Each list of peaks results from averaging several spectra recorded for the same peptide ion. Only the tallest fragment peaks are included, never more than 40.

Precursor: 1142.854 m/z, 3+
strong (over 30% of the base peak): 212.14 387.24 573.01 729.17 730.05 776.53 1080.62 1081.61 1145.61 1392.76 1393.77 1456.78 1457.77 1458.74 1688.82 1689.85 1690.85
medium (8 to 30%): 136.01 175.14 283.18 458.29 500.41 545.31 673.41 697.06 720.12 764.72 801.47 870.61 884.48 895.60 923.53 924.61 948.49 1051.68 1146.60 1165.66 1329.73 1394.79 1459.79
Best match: VREDLYFQNYMNDPNAPGGTPVM[Oxidation]QQSAPDR
How sure: 0.99
Mods: oxidation on M23; Formula: C146H220N42O50S2; Monoisotopic mass: 3425.5405 Da; Bonds covered: 16 of 29; Residues whose order the peaks leave open: V1-D4, L5-Y6, Y10-D13, P14-N15, P17-T20, P21-V22, P28-D29
Peak assignments: y14^2 729.17, y3 387.24, y14 1456.78, y14 isotope 1457.77, y10^2 573.01, b13 1688.82, b6 776.53, y5 545.31, y1 175.14, b8 1051.68, b4 500.41, b9 1165.66, y15^2 764.72, b7 923.53, b14-H2O^2 884.48, y7 801.47, immonium Y 136.01, y8 948.49, a7 895.60, y6 673.41, y4 458.29

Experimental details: Species of origin: Zea mays. Fragmented by HCD. Fragment m/z values are accurate only to about 0.5.